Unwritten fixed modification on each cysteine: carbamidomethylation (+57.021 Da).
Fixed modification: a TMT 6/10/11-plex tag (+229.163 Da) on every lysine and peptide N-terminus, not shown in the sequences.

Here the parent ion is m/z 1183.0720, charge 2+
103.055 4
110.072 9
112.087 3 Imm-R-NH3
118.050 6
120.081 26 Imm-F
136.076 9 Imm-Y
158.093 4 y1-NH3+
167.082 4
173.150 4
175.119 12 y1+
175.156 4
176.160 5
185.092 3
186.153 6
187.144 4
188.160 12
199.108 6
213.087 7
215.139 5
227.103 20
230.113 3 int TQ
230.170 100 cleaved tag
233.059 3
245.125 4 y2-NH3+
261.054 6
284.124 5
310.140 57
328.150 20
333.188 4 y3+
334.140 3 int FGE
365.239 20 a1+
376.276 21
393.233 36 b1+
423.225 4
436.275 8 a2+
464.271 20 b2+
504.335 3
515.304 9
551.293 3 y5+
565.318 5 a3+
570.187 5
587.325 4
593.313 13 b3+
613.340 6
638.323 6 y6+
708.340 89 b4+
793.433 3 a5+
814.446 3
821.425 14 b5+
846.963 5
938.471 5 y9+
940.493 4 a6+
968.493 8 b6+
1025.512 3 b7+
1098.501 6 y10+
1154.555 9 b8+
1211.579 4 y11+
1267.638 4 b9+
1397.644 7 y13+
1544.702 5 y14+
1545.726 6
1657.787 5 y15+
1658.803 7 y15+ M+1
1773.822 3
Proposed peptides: {"YAEDIFGEICTQASAFASR": "firm, 99%"}
Mods: only the fixed ones
Formula: C101[13C]4H158N25[15N]O34S
Explained intensity: 64%
Protein's organism: Mus musculus
Residues the ladder does not order: T11-A13, A15-F16, A17-S18

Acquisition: Origin (species): Mus musculus. The sample: strain: C57BL/6 background; material: tibialis anterior muscle; health: mixed: healthy and Duchenne muscular dystrophy models; time: 16 weeks of age; multiplexed genotypes: wild type, mdx, mdx52 (3 mice each); fraction: IEF fraction 23. Enzyme: trypsin. The instrument in this experiment was Q Exactive; ions were fragmented by HCD.